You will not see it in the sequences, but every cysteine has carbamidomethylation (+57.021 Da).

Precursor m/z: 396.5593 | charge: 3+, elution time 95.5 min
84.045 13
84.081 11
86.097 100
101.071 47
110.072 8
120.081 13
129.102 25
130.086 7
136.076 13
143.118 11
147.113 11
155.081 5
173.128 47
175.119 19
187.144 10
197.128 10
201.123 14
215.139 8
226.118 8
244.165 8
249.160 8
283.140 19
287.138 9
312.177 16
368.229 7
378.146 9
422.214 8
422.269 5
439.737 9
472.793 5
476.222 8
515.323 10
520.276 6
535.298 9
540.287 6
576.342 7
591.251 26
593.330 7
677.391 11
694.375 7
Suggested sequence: HNGILILDHR
ID confidence: confident
Formula: C52H86N18O14; Monoisotopic mass: 1186.6571 Da; Precursor error: -0.9 ppm; Explained intensity: 29%; Backbone bonds with an ion: 5 of 9; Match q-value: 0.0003; Measured neutral mass: 1186.656 Da
Interpreted peaks: immonium L/I at 86.097, immonium H at 110.072, y1 at 175.119, y2 at 312.177, b4 at 422.214, b5 at 535.298, y4 at 540.287

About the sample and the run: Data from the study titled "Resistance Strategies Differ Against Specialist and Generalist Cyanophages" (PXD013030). Conditions of this sample: organism: Synechococcus; treatment: cyanophage infection. Enzymatic digestion was performed using trypsin. Fragmentation by HCD; spectra measured on Q Exactive.